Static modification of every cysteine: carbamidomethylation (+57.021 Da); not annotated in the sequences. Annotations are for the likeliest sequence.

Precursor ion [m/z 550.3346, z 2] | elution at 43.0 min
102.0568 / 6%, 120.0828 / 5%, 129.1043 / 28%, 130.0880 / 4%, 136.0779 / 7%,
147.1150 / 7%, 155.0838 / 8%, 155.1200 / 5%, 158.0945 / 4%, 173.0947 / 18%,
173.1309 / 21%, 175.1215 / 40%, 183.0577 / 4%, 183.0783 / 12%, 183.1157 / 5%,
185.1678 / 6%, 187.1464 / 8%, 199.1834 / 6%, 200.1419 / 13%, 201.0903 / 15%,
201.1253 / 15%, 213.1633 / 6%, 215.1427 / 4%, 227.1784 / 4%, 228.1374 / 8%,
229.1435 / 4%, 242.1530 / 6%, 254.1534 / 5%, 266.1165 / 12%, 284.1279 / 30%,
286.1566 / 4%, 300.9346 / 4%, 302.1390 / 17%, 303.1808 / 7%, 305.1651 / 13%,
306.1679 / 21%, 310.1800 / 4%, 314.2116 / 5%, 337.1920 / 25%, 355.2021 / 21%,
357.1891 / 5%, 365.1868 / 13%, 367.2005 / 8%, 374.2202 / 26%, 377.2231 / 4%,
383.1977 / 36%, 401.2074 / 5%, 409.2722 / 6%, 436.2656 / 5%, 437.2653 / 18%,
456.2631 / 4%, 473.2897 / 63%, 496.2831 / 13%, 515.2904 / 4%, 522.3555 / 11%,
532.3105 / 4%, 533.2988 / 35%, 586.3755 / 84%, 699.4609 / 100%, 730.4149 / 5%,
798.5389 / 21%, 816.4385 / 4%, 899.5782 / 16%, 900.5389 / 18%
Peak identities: 175.12 = y(1) +R | 303.18 = y(2) +Q | 374.22 = y(3) +A | 473.29 = y(4) +V | 586.38 = y(5) +I | 699.46 = y(6) +L | 899.58 = y(8) +TV | 201.09 = b(2) +EA | 302.14 = b(3) +T | 401.21 = b(4) +V | 158.09 = y(1)-NH3 | 286.16 = y(2)-NH3 | 357.19 = y(3)-NH3 | 456.26 = y(4)-NH3 | 183.08 = b(2)-H2O | 284.13 = b(3)-H2O | 383.20 = b(4)-H2O | 496.28 = b(5)-H2O | 102.06 = a(1) | 173.09 = a(2) | 173.13 = internal TV-CO | 183.12 = internal TV-H2O | 185.17 = internal VL-CO | 199.18 = internal LI-CO | 201.13 = internal TV | 213.16 = internal VL | 227.18 = internal LI | 314.21 = internal TVL
Best hit: EATVLIVAQR, 99%
Formula: C48H86N14O15
Precursor mass error: +13.6 ppm
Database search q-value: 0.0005
Measured neutral mass: 1098.655 Da

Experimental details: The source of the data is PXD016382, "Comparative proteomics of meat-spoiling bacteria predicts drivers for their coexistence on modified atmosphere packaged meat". For digestion, trypsin was used. MS instrument: Q Exactive HF-X | fragmentation: HCD.